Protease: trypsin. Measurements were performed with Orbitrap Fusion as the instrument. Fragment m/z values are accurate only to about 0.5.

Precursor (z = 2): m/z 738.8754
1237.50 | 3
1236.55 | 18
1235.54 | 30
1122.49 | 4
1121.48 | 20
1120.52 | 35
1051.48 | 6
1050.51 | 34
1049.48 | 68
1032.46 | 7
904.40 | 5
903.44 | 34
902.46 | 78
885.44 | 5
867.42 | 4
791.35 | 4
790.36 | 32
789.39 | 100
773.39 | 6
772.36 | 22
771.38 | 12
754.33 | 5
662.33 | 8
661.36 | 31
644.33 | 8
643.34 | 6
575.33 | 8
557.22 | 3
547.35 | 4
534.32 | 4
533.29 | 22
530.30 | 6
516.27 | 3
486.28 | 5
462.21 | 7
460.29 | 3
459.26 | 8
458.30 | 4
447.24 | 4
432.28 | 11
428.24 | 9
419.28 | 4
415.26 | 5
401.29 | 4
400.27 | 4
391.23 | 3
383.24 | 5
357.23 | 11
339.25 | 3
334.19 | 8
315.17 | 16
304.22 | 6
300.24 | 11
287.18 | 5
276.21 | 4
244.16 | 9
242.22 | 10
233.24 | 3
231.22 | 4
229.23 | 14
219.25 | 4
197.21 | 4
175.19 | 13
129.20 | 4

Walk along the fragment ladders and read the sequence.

From precursor m/z 738.8754 and charge 2+, the neutral mass comes to 1475.736 Da.

In the y series, reading runs from the C-terminus and begins at water plus a proton (19.018):
y1 175.19: +156.17 = R
y2 304.22: +129.03 = E
y3 432.28: +128.06 = K/Q
y4 533.29: +101.01 = T
y5 661.36: +128.07 = K/Q
y6 789.39: +128.03 = K/Q
y7 902.46: +113.07 = L/I
y8 1049.48: +147.02 = F
y9 1120.52: +71.04 = A
y10 1235.54: +115.02 = D
Delta (MH+ - last y): 241.20 = a gap that may be K/Q + L/I (this step gives no order)

Beginning at a proton (1.007), read the b ions from the N-terminus:
b? 129.20: +128.19 = a gap that may be K/Q, or A + G (this step gives no order)
b? 242.22: +113.02 = L/I
b? 357.23: +115.01 = D
b? 428.24: +71.01 = A
b? 575.33: +147.09 = F

Together the steps give [128.19 Da]LDAFL(K/Q)(K/Q)T(K/Q)ER, with each open stretch written as its mass. I and L are not distinguished.

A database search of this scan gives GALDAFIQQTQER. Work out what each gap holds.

128.19: GA, 128.059 by calculation
The peptide's calculated mass is 1475.737 Da.

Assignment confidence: 99%
Ions assigned:
b2	129.20
y1	175.19
b3	242.22
y2-NH3	287.18
y2	304.22
b4-H2O	339.25
b4	357.23
a5	400.27
y3-NH3	415.26
b5	428.24
y3	432.28
y4	533.29
y4+i	534.32
a6	547.35
b6-H2O	557.22
b6	575.33
y5-H2O	643.34
y5-NH3	644.33
y5	661.36
y5+i	662.33
y6-H2O	771.38
y6-NH3	772.36
y6-NH3+i	773.39
y6	789.39
y6+i	790.36
y7-NH3	885.44
y7	902.46
y7+i	903.44
y8-NH3	1032.46
y8	1049.48
y8+i	1050.51
y9	1120.52
y9+i	1121.48
y10	1235.54
y10+i	1236.55